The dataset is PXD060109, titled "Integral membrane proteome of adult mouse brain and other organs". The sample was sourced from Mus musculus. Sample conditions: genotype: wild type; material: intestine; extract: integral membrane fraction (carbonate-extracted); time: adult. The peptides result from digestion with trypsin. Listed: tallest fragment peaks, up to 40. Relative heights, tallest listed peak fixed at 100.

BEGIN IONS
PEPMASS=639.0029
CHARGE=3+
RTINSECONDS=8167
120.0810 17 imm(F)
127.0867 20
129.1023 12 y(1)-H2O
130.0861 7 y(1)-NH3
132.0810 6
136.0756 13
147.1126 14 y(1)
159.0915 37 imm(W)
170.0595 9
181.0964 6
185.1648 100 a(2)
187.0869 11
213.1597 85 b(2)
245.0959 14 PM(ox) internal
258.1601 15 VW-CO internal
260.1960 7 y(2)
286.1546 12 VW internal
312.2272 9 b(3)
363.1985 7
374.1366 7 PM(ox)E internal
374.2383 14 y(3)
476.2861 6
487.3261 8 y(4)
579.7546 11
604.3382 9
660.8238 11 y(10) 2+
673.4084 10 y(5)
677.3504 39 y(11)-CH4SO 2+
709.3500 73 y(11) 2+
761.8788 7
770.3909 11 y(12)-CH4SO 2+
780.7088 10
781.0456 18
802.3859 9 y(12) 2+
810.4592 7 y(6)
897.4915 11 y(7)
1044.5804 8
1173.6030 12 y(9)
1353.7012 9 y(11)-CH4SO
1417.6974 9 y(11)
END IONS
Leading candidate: VLVWPM(ox)EFSHWLNLK
Est. probability: 99%
Modifications: oxidation on M6
Chemical formula: C93H135N21O21S
Theoretical neutral mass: 1913.9862 Da
Share of listed intensity explained: 80%
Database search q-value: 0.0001
Neutral mass: 1913.987 Da